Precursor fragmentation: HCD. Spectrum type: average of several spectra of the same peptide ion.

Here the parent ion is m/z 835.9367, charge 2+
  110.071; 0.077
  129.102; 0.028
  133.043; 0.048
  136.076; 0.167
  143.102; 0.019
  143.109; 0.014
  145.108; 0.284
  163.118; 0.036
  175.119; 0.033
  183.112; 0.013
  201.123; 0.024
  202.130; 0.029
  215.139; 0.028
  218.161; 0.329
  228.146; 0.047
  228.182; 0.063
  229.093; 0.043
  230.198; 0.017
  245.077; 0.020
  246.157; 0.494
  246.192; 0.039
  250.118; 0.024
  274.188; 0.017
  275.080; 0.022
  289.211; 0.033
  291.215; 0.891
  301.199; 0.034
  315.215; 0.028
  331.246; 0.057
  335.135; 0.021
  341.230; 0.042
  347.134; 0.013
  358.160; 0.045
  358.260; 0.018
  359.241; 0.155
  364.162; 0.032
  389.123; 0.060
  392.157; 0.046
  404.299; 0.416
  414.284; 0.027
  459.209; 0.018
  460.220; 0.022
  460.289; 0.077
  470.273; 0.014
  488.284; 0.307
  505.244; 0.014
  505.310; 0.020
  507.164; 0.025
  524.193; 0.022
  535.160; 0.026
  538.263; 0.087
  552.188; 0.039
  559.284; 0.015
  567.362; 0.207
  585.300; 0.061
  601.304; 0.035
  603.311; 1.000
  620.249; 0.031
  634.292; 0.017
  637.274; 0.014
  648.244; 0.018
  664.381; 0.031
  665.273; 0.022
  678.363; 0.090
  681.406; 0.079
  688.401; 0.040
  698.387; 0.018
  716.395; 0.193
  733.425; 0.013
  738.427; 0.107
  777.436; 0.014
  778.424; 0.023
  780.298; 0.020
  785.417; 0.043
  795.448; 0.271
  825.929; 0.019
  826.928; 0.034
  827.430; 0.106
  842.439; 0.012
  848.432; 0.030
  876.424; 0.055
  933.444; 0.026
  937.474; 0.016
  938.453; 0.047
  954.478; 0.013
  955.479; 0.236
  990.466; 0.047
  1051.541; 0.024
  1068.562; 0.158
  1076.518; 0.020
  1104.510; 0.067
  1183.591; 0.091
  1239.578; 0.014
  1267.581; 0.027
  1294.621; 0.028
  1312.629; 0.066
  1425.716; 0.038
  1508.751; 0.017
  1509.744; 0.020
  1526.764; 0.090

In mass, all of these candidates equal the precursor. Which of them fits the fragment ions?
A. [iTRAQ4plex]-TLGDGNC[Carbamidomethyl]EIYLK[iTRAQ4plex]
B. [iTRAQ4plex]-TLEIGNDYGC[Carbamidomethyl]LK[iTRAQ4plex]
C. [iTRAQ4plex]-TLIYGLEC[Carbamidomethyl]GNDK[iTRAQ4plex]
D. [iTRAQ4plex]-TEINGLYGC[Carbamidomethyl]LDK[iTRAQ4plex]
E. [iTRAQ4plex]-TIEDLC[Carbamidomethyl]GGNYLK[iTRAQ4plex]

Answer: E

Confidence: almost certain, 99%
Labelled peaks: 133.043 -> Imm-C(cam) | 136.076 -> Imm-Y | 145.108 -> whole tag | 218.161 -> a1+ | 229.093 -> internal GGN | 245.077 -> internal ED | 246.157 -> b1+ | 274.188 -> y1-NH3+ | 275.080 -> internal C[Carbamidomethyl]GG | 291.215 -> y1+ | 331.246 -> a2+ | 335.135 -> internal GNY | 341.230 -> b2-H2O+ | 358.160 -> internal IED | 359.241 -> b2+ | 389.123 -> internal C[Carbamidomethyl]GGN | 392.157 -> internal GGNY | 404.299 -> y2+ | 460.289 -> a3+ | 470.273 -> b3-H2O+ | 488.284 -> b3+ | 567.362 -> y3+ | 585.300 -> b4-H2O+ | 603.311 -> b4+ | 664.381 -> y4-NH3+ | 681.406 -> y4+ | 688.401 -> a5+ | 698.387 -> b5-H2O+ | 716.395 -> b5+ | 738.427 -> y5+ | 778.424 -> y6-NH3+ | 795.448 -> y6+ | 826.928 -> precursor-H2O++ | 827.430 -> precursor-NH3++ | 848.432 -> a6+ | 876.424 -> b6+ | 933.444 -> b7+ | 938.453 -> y7-NH3+ | 955.479 -> y7+ | 990.466 -> b8+ | 1051.541 -> y8-NH3+ | 1068.562 -> y8+ | 1076.518 -> a9+ | 1104.510 -> b9+ | 1183.591 -> y9+ | 1239.578 -> a10+ | 1267.581 -> b10+ | 1294.621 -> y10-H2O+ | 1312.629 -> y10+ | 1425.716 -> y11+